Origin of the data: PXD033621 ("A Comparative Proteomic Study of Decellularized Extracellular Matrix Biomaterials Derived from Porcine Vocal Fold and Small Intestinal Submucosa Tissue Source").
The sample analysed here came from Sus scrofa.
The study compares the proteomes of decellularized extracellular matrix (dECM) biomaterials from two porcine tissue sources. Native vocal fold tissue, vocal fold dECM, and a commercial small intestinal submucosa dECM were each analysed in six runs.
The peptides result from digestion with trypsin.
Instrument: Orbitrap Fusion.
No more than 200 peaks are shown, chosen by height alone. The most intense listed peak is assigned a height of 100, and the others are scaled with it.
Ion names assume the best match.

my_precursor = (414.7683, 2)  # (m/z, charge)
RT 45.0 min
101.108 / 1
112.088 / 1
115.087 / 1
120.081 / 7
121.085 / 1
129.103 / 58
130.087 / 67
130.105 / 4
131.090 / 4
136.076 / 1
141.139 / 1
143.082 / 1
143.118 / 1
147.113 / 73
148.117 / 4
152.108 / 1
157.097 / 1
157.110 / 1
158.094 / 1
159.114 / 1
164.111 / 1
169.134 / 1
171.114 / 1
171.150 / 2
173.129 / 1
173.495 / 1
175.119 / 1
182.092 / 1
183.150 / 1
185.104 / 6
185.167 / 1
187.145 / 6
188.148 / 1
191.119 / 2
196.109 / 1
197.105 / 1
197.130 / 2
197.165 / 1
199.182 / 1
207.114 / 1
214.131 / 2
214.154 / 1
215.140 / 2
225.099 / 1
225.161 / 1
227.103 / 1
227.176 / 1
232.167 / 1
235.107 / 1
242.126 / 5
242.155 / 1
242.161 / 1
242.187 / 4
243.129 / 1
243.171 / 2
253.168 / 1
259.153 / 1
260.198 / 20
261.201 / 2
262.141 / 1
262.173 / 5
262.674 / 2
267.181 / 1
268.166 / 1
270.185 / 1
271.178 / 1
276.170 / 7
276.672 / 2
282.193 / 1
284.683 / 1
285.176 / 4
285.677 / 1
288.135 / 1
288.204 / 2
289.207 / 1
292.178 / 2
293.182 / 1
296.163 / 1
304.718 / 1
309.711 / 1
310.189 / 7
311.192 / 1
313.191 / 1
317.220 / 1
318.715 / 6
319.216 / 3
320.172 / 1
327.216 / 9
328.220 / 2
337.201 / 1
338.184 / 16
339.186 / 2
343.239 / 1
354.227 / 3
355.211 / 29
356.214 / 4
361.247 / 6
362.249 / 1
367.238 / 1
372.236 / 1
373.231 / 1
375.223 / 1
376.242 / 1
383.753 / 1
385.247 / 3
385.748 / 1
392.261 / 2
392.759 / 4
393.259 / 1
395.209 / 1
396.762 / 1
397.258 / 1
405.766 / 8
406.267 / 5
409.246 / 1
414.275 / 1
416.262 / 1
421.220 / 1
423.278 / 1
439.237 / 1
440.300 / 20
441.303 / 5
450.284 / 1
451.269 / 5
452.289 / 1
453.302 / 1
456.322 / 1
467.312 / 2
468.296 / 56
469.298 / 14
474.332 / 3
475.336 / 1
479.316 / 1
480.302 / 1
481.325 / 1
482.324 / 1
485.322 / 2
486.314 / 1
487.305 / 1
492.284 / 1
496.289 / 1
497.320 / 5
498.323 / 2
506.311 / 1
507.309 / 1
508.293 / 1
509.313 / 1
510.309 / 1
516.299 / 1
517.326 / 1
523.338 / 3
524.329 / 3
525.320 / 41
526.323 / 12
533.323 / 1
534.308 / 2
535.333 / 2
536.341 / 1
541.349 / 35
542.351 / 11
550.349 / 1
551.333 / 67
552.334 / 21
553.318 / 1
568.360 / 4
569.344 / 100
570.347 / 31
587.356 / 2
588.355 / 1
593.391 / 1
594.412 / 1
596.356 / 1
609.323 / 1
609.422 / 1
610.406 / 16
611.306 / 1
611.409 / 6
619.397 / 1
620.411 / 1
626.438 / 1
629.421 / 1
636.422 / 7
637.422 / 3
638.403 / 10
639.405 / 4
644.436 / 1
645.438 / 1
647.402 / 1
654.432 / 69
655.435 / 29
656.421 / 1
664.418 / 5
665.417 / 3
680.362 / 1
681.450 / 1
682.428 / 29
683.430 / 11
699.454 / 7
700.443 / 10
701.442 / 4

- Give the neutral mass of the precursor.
  Taking the proton mass 1.00728 off the m/z and then multiplying by 2 gives 827.522 Da.

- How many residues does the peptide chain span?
  The peptide has 7 residues.

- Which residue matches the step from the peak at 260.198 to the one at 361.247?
  The spacing of 101.049 matches threonine (T), whose residue mass is 101.048.

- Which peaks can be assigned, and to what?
  Imm-K = 101.108, Imm-R-17 = 112.088, y1-18 = 129.103, y1-17 = 130.087, y1-18 iso1 = 130.105, y1-17 iso1 = 131.090, int GI-28 = 143.118, y1 = 147.113, y1 iso1 = 148.117, a1 = 157.110, int GI = 171.114, b1 = 185.104, int LT-28 = 187.145, int LT-28 iso1 = 188.148, int LT-18 = 197.130, int IL-28 = 199.182, a2 = 214.131, int LT = 215.140, b2-17 = 225.099, int IL = 227.176, b2 = 242.126, y2-18 = 242.187, y2-17 = 243.171, y2 = 260.198, y2 iso1 = 261.201, b5-18^2 = 276.170, b5-18^2 iso1 = 276.672, b5^2 = 285.176, b5^2 iso1 = 285.677, a3 = 327.216, a3 iso1 = 328.220, b3-18 = 337.201, b3-17 = 338.184, b3-17 iso1 = 339.186, y3-18 = 343.239, b3 = 355.211, b3 iso1 = 356.214, y3 = 361.247, y3 iso1 = 362.249, int GILT = 385.247, prec-18^2 = 405.766, prec-18^2 iso1 = 406.267, a4 = 440.300, a4 iso1 = 441.303, b4-18 = 450.284, b4-17 = 451.269, y4-18 = 456.322, b4 = 468.296, b4 iso1 = 469.298, y4 = 474.332, y4 iso1 = 475.336, a5 = 541.349, a5 iso1 = 542.351, b5-18 = 551.333, b5-18 iso1 = 552.334, b5 = 569.344, b5 iso1 = 570.347, y6 = 644.436, y6 iso1 = 645.438, a6 = 654.432, a6 iso1 = 655.435, b6-18 = 664.418, b6-18 iso1 = 665.417, b6 = 682.428, b6 iso1 = 683.430

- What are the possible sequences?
  (fo)-RGILTLK
Estimated probability: 0.90

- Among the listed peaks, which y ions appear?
  y1, y2, y3, y4 and y6.